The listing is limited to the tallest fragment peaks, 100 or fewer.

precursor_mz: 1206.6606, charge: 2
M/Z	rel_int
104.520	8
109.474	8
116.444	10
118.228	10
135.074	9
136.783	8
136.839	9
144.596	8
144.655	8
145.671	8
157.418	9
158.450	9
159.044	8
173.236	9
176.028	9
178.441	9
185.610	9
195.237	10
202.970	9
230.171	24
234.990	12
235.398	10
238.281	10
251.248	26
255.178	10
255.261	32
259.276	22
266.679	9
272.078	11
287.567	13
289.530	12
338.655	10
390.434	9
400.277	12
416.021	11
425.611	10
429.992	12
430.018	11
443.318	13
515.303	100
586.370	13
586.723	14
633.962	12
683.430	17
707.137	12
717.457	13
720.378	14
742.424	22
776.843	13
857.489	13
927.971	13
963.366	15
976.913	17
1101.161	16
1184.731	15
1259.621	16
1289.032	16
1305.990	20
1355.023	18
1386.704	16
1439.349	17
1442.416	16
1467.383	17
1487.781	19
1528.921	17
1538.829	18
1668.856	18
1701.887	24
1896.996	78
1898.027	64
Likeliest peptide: [TMT6plex]-LGDPVTITC[Carbamidomethyl]VVTANPGATQIR (prob. 0.90)
Mods: a TMT 6/10/11-plex tag on the N-terminus and carbamidomethylation on C9; Elemental formula: C101[13C]4H179N28[15N]O33S; Monoisotopic mass: 2411.3045 Da; Precursor error: +0.9 ppm; Explained intensity: 26%; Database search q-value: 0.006; Measured neutral mass: 2411.307 Da; Order not fixed by the main ion series: L1-G2, P4-V5, T6-I7, C9-N14, P15-R21
Peak identities:
742.424  y(7)
1386.704  y(13)
1487.781  y(14)
1701.887  y(16)
1898.027  y(18)
400.277  b(2)
515.303  b(3)
1538.829  b(13)-H2O
230.171  whole tag

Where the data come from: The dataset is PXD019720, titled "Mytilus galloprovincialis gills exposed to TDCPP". Source species: Mytilus galloprovincialis. Sample conditions: run type: fraction series; material: gills; mixed conditions: control, solvent control (acetone) and TDCPP 10 µg/L at 7 and 28 days; extract: high pH reversed-phase peptide fraction; fraction: fraction 7. The digest was prepared with trypsin. Which instrument? LTQ Orbitrap Elite.